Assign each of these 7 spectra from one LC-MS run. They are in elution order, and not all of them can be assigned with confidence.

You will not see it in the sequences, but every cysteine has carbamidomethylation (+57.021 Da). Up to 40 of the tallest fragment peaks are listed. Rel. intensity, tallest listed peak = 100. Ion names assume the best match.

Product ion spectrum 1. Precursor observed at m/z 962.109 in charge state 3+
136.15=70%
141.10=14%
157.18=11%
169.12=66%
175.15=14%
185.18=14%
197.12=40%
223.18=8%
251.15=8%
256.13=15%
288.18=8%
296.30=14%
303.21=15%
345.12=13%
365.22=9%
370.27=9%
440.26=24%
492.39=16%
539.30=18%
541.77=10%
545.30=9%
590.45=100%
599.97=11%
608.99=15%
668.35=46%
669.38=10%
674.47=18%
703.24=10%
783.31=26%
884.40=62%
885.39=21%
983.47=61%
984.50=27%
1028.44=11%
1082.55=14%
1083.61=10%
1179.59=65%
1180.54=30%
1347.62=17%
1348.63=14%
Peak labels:
| m/z | ion |
|---|---|
| 175.15 | y1 |
| 303.21 | y2 |
| 440.26 | y3 |
| 539.30 | y4 |
| 668.35 | y5 |
| 783.31 | y6 |
| 884.40 | y7 |
| 983.47 | y8 |
| 492.39 | y8++ |
| 1082.55 | y9 |
| 541.77 | y9++ |
| 1179.59 | y10 |
| 590.45 | y10++ |
| 1347.62 | y12 |
| 674.47 | y12++ |
| 157.18 | b2 |
| 545.30 | b6 |
| 1028.44 | b12 |
| 608.99 | b14++ |
| 599.97 | b14-H2O++ |
| 136.15 | Y immonium |
| 669.38 | y5 M+1 |
| 885.39 | y7 M+1 |
| 984.50 | y8 M+1 |
| 1083.61 | y9 M+1 |
| 1180.54 | y10 M+1 |
| 1348.63 | y12 M+1 |
Interpretation: VGN(+0.98)GDTGPNTGGMGAYSPAPVVTDEVHQR
Confidence in the match: high
Not ruled out: none close

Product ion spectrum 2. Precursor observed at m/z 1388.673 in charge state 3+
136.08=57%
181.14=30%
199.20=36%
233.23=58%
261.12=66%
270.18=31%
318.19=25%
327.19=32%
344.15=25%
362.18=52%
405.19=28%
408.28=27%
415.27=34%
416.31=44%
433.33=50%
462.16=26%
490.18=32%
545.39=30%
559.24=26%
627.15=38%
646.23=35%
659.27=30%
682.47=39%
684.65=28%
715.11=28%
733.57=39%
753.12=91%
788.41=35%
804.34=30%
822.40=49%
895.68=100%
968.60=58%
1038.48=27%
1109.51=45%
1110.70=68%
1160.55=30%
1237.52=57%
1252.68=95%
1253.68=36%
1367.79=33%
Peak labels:
| m/z | ion |
|---|---|
| 416.31 | y3 |
| 545.39 | y4 |
| 682.47 | y5 |
| 968.60 | y8 |
| 1252.68 | y11 |
| 627.15 | y11++ |
| 1367.79 | y12 |
| 684.65 | y12++ |
| 753.12 | y13++ |
| 788.41 | y14++ |
| 1110.70 | y20++ |
| 261.12 | b2 |
| 362.18 | b3 |
| 433.33 | b4 |
| 490.18 | b5 |
| 822.40 | b9 |
| 1038.48 | b11 |
| 1109.51 | b12 |
| 1237.52 | b13 |
| 344.15 | b3-H2O |
| 559.24 | b6-H2O |
| 804.34 | b9-H2O |
| 233.23 | a2 |
| 405.19 | a4 |
| 462.16 | a5 |
| 136.08 | Y immonium |
| 1253.68 | y11 M+1 |
Interpretation: YPTAGSSSASEAQPFYVNSPYGITLAHN(+0.98)GNLTNAHELRK
Confidence in the match: moderate
Not ruled out: none close

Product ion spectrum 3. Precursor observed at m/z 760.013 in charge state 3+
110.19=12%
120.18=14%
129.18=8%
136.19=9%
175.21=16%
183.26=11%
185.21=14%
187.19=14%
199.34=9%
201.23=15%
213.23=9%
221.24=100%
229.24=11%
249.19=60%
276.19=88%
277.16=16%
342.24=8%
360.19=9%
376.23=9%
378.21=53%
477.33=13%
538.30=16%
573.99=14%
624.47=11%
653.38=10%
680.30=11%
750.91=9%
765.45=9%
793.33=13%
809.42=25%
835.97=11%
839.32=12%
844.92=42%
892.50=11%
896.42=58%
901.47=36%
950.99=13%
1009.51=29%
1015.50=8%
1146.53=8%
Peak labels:
| m/z | ion |
|---|---|
| 175.21 | y1 |
| 276.19 | y2 |
| 538.30 | y4 |
| 653.38 | y5 |
| 839.32 | y7 |
| 896.42 | y8 |
| 1009.51 | y9 |
| 1146.53 | y10 |
| 573.99 | y10++ |
| 624.47 | y11++ |
| 809.42 | y15++ |
| 844.92 | y16++ |
| 901.47 | y17++ |
| 950.99 | y18++ |
| 1015.50 | y19++ |
| 249.19 | b2 |
| 378.21 | b3 |
| 477.33 | b4 |
| 765.45 | y6-NH3 |
| 835.97 | y16-H2O++ |
| 892.50 | y17-H2O++ |
| 360.19 | b3-H2O |
| 221.24 | a2 |
| 110.19 | H immonium |
| 120.18 | F immonium |
Interpretation: TFEVLATN(-17.03)GDTHLGGEDFDTR
Confidence in the match: moderate
Not ruled out: none close

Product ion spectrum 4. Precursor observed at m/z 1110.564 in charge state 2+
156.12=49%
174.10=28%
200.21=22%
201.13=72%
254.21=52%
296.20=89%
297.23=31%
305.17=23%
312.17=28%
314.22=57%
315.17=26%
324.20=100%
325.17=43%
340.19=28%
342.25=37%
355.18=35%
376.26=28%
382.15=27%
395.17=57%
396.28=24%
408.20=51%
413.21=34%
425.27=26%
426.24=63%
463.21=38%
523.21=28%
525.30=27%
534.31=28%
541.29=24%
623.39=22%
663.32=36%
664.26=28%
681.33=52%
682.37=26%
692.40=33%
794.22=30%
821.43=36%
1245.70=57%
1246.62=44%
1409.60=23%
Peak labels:
| m/z | ion |
|---|---|
| 305.17 | y3 |
| 376.26 | y4 |
| 463.21 | y5 |
| 534.31 | y6 |
| 692.40 | y8 |
| 821.43 | y9 |
| 1245.70 | y13 |
| 623.39 | y13++ |
| 342.25 | b2 |
| 413.21 | b3 |
| 541.29 | b4 |
| 324.20 | b2-H2O |
| 395.17 | b3-H2O |
| 523.21 | b4-H2O |
| 681.33 | b6-H2O |
| 201.13 | a1 |
| 314.22 | a2 |
| 1246.62 | y13 M+1 |
Interpretation: (+42.01)-WLAQGTIYPDVIESAASATGK
Confidence in the match: moderate
Not ruled out: none close

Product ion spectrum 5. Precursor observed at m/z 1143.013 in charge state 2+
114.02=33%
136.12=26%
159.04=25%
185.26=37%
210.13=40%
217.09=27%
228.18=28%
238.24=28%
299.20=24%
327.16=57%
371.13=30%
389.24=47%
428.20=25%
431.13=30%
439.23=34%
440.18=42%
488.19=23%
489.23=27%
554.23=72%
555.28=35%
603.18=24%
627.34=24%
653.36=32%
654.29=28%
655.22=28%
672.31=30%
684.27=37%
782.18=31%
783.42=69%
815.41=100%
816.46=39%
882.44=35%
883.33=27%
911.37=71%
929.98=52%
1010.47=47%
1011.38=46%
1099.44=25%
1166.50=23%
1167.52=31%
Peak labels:
| m/z | ion |
|---|---|
| 439.23 | y3 |
| 554.23 | y4 |
| 653.36 | y5 |
| 782.18 | y6 |
| 911.37 | y7 |
| 1010.47 | y8 |
| 1166.50 | y10 |
| 371.13 | b3 |
| 428.20 | b4 |
| 672.31 | b6 |
| 238.24 | b2-H2O |
| 114.02 | a1 |
| 228.18 | a2 |
| 136.12 | Y immonium |
| 555.28 | y4 M+1 |
Interpretation: (+42.01)-VNDGPFADFNGVVEEVDYEK
Confidence in the match: high
Not ruled out: none close

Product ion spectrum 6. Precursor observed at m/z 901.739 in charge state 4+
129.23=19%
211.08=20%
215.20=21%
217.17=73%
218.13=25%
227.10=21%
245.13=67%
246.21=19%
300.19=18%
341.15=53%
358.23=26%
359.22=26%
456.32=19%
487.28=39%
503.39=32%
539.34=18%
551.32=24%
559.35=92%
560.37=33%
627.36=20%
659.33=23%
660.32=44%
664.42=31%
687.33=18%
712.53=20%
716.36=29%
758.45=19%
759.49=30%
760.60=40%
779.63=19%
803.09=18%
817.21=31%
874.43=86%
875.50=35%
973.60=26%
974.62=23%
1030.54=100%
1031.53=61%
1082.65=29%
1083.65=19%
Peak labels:
| m/z | ion |
|---|---|
| 559.35 | y5 |
| 660.32 | y6 |
| 759.49 | y7 |
| 874.43 | y8 |
| 973.60 | y9 |
| 487.28 | y9++ |
| 1030.54 | y10 |
| 215.20 | b2 |
| 456.32 | b4 |
| 1082.65 | b10 |
| 760.60 | b14++ |
| 817.21 | b15++ |
| 129.23 | y1-H2O |
| 300.19 | a3 |
| 560.37 | y5 M+1 |
| 875.50 | y8 M+1 |
| 1031.53 | y10 M+1 |
| 1083.65 | b10 M+1 |
Interpretation: ITLQN(+0.98)GKLNVPENPIIPFIEGDGIGVDVTPAMLK
Confidence in the match: low
Not ruled out: ITLQNGKLN(+0.98)VPENPIIPFIEGDGIGVDVTPAMLK - very low
The peaks do not settle the modification site.

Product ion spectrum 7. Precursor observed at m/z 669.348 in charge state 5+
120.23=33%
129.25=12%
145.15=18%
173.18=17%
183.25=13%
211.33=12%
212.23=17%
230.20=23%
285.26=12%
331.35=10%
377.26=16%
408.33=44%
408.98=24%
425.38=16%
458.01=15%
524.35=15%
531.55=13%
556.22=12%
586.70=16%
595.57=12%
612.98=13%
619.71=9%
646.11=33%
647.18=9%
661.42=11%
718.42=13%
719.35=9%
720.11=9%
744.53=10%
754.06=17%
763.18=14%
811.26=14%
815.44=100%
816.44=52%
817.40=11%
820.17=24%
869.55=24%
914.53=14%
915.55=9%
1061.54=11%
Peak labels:
| m/z | ion |
|---|---|
| 425.38 | y3 |
| 524.35 | y4 |
| 661.42 | y5 |
| 331.35 | y5++ |
| 718.42 | y6 |
| 815.44 | y7 |
| 408.33 | y7++ |
| 914.53 | y8 |
| 458.01 | y8++ |
| 1061.54 | y9 |
| 531.55 | y9++ |
| 595.57 | y10++ |
| 646.11 | y11++ |
| 763.18 | y13++ |
| 820.17 | y14++ |
| 869.55 | y15++ |
| 173.18 | b2 |
| 230.20 | b3 |
| 556.22 | b11++ |
| 145.15 | a2 |
| 744.53 | b15-H2O++ or y20+++ |
| 120.23 | F immonium |
| 816.44 | y7 M+1 |
| 915.55 | y8 M+1 |
Interpretation: ATGMTDSDFGKPIIAVVNSFTQFVPGHVHLR as its M+1 isotope
Confidence in the match: moderate
Not ruled out: ATGM(+15.99)TDADFGKPIIAVVNSFTQFVPGHVHLR as its M+1 isotope - very low
Different peptides fit this precursor.

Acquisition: The sample under study is from Salmonella phage SPN3US. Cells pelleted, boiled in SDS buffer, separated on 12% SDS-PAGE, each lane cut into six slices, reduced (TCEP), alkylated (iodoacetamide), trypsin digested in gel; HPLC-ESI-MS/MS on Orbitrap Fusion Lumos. Sample conditions: material: cells; medium: M9CA medium with glucose. Digest: trypsin. Mass spectrometer used: Orbitrap Fusion Lumos. MS2 resolution: low (0.5 m/z tolerance).